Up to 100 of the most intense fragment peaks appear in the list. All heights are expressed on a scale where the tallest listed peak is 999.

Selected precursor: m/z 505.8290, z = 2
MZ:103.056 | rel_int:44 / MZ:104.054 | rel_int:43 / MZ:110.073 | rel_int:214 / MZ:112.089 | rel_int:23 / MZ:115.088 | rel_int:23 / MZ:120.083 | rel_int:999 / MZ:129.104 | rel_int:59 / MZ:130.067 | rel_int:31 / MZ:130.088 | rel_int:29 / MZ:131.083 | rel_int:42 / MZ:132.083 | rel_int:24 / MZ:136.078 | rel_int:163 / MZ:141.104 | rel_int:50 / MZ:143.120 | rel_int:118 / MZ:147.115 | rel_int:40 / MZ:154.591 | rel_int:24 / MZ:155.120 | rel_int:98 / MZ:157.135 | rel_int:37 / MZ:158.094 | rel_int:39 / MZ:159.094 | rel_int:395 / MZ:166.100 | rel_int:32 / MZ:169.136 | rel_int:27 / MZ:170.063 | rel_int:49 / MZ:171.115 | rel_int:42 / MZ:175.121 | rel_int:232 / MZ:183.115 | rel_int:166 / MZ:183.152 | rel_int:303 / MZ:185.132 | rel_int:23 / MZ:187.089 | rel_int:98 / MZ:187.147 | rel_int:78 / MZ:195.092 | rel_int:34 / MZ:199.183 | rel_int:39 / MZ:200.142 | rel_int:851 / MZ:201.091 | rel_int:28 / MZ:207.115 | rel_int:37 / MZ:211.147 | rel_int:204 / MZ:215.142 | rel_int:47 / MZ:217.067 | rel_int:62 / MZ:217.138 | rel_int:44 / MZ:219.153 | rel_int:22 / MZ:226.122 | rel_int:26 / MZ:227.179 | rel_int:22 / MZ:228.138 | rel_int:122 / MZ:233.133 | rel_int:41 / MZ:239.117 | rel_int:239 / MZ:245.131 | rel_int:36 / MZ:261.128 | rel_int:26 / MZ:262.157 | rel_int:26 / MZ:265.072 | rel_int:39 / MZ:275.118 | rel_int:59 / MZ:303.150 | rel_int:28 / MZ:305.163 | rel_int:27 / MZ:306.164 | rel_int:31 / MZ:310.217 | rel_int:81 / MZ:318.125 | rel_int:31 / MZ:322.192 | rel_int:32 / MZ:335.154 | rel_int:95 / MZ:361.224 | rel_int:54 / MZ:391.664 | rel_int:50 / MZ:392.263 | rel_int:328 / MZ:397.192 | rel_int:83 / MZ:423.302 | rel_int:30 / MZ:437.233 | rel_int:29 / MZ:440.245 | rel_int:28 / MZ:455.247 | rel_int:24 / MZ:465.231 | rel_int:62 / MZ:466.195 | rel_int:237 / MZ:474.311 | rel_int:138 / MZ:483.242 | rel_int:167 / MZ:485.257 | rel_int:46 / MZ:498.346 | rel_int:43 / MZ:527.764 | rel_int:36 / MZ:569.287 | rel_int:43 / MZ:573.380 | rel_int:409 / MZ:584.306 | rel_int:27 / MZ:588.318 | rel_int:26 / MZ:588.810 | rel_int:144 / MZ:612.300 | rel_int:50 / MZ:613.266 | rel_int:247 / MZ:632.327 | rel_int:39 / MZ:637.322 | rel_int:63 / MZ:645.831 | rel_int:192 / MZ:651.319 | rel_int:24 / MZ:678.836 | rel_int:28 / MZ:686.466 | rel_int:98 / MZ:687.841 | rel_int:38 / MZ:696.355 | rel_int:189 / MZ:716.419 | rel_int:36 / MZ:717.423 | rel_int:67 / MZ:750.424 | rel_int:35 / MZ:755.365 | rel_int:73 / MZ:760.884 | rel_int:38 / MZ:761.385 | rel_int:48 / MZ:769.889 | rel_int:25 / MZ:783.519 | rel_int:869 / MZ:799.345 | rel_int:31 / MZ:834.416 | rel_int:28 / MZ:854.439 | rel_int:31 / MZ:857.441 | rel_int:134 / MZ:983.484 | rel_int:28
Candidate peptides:
#1 NIPIVLVSR, probability 0.99
Mods: none
Formula: C46H83N13O12
Monoisotopic mass: 1009.6284 Da
Cleavages seen: 7 of 8
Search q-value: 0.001
Source protein: asparaginase (RAK27_02525, A0AAW9JQD2)
Location: 257-265
Measured neutral mass: 1009.643 Da
Order taken from the database: N1-I2
Fragment matches:
| m/z | ion |
|---|---|
| 112.089 | imm(R-NH3) |
| 158.094 | y1-NH3 |
| 175.121 | y1 |
| 200.142 | a2 |
| 228.138 | b2 |
| 245.131 | y2-NH3 |
| 262.157 | y2 |
| 310.217 | internal PIV |
| 361.224 | y3 |
| 392.263 | y7^2+ |
| 423.302 | internal IPIV |
| 474.311 | y4 |
| 573.380 | y5 |
| 686.466 | y6 |
| 783.519 | y7 |
Likely interfering peptide: HTPFFTNYRPQFYFR (4+, m/z 506.01): b2 239.117, y2 322.192, b4 483.242, y3 485.257, y4 632.327, y6 857.441

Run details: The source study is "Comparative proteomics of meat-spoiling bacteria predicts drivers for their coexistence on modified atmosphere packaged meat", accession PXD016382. Experimental condition: material: bacterial cells; medium: meat simulation medium; time: exponential growth phase. Protease for the digest: trypsin. MS2 spectra: HCD, acquired on Q Exactive HF-X.